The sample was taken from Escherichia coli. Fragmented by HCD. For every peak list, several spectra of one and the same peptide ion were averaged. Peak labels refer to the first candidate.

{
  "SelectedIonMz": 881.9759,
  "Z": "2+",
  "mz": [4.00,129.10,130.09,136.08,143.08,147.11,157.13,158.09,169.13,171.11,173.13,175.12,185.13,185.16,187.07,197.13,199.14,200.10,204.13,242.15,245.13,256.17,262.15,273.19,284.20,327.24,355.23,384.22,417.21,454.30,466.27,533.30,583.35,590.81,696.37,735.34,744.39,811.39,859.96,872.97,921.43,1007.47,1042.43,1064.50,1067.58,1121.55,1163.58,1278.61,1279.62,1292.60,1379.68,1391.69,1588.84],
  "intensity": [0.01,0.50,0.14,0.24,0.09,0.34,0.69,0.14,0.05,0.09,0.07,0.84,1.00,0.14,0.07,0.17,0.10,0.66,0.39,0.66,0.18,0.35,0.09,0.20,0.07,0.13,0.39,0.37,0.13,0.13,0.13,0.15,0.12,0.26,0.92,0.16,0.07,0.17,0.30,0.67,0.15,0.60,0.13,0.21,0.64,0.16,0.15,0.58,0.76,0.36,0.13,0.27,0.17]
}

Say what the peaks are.
175.12,y1
262.15,y2
533.30,y5
696.37,y6
811.39,y7
590.81,y10++
143.08,b2
242.15,b3
355.23,b4
454.30,b5
583.35,b6
1067.58,b10
1588.84,b15
158.09,y1-NH3
245.13,y2-NH3
417.21,y4-NH3
1064.50,y9-NH3
1163.58,y10-NH3
1391.69,y12-NH3
327.24,a4
872.97,precursor-H2O++
171.11,int. AV
284.20,int. AVL
136.08,Y immonium

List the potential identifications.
{"AAVLVEVNRDYVTASR": "99%"}

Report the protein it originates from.
Dipeptide transport system permease protein DppC (dppC, P0AEG1), residues 182 to 197.